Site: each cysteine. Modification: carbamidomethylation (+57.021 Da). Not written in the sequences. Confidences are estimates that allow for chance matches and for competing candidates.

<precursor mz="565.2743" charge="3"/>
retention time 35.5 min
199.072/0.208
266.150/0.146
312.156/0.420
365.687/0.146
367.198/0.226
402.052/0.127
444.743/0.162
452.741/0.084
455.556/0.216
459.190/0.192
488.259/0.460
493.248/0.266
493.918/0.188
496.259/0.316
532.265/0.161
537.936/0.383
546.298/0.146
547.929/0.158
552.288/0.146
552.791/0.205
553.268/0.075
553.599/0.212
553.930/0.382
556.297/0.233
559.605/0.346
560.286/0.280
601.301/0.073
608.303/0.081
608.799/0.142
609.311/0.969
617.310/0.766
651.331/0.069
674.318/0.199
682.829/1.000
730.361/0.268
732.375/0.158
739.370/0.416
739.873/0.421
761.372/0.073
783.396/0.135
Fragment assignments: b2-18 = 199.072 | b3-18 = 312.156 | y7^2 = 444.743 | y11^3 = 455.556 | b4-18 = 459.190 | y8^2 = 488.259 | y12^3 = 493.248 | y5 = 546.298 | y9^2 = 552.288 | y10^2 = 609.311 | y11-17^2 = 674.318 | y11^2 = 682.829 | y12-18^2 = 730.361 | y6 = 732.375 | y12^2 = 739.370 | y12^2 isotope = 739.873
Interpretation: ESLM[Oxidation]NQSRWNSGLR
Chance of being right: 0.99
Monoisotopic mass: 1692.8002 Da
Error: +0.5 ppm
Species: Homo sapiens
Neutral mass: 1692.801 Da
Residues the ladder does not order: E1-S2, N10-R14

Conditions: Species of origin: Homo sapiens. The proteins underwent trypsin digestion. Method used for fragmentation: HCD.